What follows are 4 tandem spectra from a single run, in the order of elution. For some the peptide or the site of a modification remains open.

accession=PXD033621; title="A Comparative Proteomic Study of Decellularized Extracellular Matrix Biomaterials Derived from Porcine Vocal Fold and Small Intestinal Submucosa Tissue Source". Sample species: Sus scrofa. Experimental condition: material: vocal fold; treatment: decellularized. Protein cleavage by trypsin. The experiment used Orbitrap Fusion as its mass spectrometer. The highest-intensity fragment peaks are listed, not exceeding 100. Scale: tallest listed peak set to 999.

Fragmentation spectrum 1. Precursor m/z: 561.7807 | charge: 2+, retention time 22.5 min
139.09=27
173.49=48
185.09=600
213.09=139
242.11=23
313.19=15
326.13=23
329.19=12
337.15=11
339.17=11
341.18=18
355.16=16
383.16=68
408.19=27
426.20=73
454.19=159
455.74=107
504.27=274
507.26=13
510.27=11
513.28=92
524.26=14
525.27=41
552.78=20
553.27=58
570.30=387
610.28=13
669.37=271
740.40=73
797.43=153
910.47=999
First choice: unidentified
Precursor neutral mass: 1121.547 Da

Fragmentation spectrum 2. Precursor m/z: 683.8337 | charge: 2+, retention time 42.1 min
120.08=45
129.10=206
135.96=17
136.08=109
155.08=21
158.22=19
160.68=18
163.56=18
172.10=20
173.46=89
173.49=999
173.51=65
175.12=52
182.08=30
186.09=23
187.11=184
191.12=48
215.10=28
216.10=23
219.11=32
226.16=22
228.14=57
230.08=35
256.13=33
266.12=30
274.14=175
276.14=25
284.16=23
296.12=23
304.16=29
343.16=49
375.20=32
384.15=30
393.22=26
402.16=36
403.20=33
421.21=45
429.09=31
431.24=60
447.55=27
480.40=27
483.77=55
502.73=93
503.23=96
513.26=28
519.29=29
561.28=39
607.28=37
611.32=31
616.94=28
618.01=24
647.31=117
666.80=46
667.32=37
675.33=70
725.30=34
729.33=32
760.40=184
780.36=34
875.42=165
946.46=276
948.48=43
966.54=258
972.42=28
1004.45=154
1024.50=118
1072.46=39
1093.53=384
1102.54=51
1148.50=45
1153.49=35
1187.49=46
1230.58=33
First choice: SK(cm)FADLSEAANR - moderate
Precursor neutral mass: 1365.653 Da
Fragment matches:
- immonium F, 120.08
- y1+, 175.12
- b2-H2O+, 256.13
- b2+, 274.14
- a3+, 393.22
- b3-H2O+, 403.20
- b3+, 421.21
- y4+, 431.24
- b5+, 607.28
- y6+, 647.31
- y7+, 760.40
- y8+, 875.42
- y9+, 946.46
- y10+, 1093.53

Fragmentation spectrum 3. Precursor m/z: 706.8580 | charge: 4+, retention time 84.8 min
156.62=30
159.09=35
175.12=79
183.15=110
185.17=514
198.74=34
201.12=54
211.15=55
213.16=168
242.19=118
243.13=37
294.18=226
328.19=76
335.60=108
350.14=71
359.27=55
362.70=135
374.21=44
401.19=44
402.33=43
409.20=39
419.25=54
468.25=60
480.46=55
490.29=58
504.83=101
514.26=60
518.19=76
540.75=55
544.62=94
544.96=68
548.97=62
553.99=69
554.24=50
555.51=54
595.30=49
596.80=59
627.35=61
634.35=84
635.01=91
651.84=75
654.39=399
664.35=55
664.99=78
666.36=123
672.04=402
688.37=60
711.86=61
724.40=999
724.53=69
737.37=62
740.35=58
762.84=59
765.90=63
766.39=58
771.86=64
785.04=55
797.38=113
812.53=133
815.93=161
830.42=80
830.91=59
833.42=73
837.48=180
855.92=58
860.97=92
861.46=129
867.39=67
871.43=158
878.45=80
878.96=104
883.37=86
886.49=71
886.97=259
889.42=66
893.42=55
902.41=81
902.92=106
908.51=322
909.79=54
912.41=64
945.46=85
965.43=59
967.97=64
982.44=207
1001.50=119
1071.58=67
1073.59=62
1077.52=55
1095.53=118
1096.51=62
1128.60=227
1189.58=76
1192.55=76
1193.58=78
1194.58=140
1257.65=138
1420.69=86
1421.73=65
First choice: VLDSGDGVTHNVPIYEGYALPHAIMR - very high
Intensity explained: 37% | Precursor neutral mass: 2823.403 Da
Fragment matches:
- y1+, 175.12
- a2+, 185.17
- b2+, 213.16
- b3+, 328.19
- internal YEG, 350.14
- y6++, 362.70
- internal PIY, 374.21
- y3+, 419.25
- y4+, 490.29
- y5+, 627.35
- y6+, 724.40
- y14++, 815.93
- y7+, 837.48
- y24+++, 871.43
- y8+, 908.51
- y9+, 1071.58
- b11-H2O+, 1077.52
- b11+, 1095.53
- y10+, 1128.60
- b12+, 1194.58
- y11+, 1257.65
- y12+, 1420.69

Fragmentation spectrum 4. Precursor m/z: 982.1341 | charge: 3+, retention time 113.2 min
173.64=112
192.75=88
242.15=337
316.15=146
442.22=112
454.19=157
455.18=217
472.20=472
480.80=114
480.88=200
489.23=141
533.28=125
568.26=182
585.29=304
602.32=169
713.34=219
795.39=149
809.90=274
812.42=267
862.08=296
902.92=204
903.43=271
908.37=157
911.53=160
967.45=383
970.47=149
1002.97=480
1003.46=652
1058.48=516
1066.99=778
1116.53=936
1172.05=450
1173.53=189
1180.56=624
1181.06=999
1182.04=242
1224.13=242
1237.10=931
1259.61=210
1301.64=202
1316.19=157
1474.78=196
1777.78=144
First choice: N(deam)DLQLQVQAEADGLADAEERC(cm)DQLIK - moderate or NDLQ(deam)LQVQAEADGLADAEERC(cm)DQLIK - very low
Precursor neutral mass: 2943.380 Da
Fragment matches (best match):
- internal LQ, 242.15
- a3+, 316.15
- b4-H2O+, 454.19
- b4-NH3+, 455.18
- b4+, 472.20
- b5-NH3+, 568.26
- b5+, 585.29
- b6+, 713.34
- b7-NH3+, 795.39
- y14++, 809.90
- b7+, 812.42
- y16++, 902.92
- y16++ iso1, 903.43
- y17++, 967.45
- y18++, 1002.97
- y18++ iso1, 1003.46
- y19-NH3++, 1058.48
- y19++, 1066.99
- y20++, 1116.53
- y21-NH3++, 1172.05
- y21++, 1180.56
- y21++ iso1, 1181.06
- y22++, 1237.10